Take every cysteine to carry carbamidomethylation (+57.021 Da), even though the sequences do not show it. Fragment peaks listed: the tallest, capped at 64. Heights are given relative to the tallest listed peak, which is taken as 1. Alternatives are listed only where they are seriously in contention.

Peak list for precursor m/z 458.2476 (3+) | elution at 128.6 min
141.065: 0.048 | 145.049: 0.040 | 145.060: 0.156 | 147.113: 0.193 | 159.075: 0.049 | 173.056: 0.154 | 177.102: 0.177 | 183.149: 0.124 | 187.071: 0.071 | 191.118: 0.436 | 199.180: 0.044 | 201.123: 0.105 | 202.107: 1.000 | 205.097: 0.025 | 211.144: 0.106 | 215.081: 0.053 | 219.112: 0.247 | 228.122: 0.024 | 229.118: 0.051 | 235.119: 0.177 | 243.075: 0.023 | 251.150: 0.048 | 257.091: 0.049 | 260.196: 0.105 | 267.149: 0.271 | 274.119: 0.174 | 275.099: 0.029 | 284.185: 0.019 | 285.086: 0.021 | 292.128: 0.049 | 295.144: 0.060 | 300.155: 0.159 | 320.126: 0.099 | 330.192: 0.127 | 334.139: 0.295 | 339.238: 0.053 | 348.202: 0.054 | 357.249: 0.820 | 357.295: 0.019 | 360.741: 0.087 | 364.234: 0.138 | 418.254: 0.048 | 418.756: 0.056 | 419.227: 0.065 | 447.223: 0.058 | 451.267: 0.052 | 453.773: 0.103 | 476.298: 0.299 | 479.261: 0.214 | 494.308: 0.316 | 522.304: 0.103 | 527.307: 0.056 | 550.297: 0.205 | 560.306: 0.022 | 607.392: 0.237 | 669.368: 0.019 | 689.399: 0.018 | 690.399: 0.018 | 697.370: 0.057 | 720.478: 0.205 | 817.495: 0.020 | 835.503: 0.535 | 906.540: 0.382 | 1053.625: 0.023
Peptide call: DGFFADLIHPLK, 0.99
Formula: C66H97N15O17
Theoretical neutral mass: 1371.7187 Da
Error: +1.7 ppm
Bonds covered: 10 of 11
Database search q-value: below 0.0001
Stretches of unproven order: D1-G2
Fragment annotation:
141.065: 0.048 none | 145.049: 0.040 none | 145.060: 0.156 a2 | 147.113: 0.193 y1 | 159.075: 0.049 none | 173.056: 0.154 b2 | 177.102: 0.177 none | 183.149: 0.124 none | 187.071: 0.071 none | 191.118: 0.436 none | 199.180: 0.044 none | 201.123: 0.105 none | 202.107: 1.000 none | 205.097: 0.025 none | 211.144: 0.106 none | 215.081: 0.053 none | 219.112: 0.247 none | 228.122: 0.024 none | 229.118: 0.051 none | 235.119: 0.177 none | 243.075: 0.023 none | 251.150: 0.048 none | 257.091: 0.049 none | 260.196: 0.105 y2 | 267.149: 0.271 none | 274.119: 0.174 none | 275.099: 0.029 none | 284.185: 0.019 none | 285.086: 0.021 none | 292.128: 0.049 a3 | 295.144: 0.060 none | 300.155: 0.159 int ADL | 320.126: 0.099 b3 | 330.192: 0.127 none | 334.139: 0.295 int FAD | 339.238: 0.053 y3-H2O | 348.202: 0.054 int IHP | 357.249: 0.820 y3 | 357.295: 0.019 none | 360.741: 0.087 y6++ | 364.234: 0.138 int LIH | 418.254: 0.048 y7++ | 418.756: 0.056 none | 419.227: 0.065 none | 447.223: 0.058 int FADL | 451.267: 0.052 none | 453.773: 0.103 y8++ | 476.298: 0.299 y4-H2O | 479.261: 0.214 int DLIH | 494.308: 0.316 y4 | 522.304: 0.103 none | 527.307: 0.056 y9++ | 550.297: 0.205 none | 560.306: 0.022 none | 607.392: 0.237 y5 | 669.368: 0.019 none | 689.399: 0.018 none | 690.399: 0.018 none | 697.370: 0.057 none | 720.478: 0.205 y6 | 817.495: 0.020 y7-H2O | 835.503: 0.535 y7 | 906.540: 0.382 y8 | 1053.625: 0.023 none

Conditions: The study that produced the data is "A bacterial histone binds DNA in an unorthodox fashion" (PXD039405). Recorded for this sample: organism: Bdellovibrio bacteriovorus; material: cells; extract: whole cell extract; method: Q Exactive, HCD, 120 min gradient. The digest was prepared with trypsin. Fragmentation method: HCD.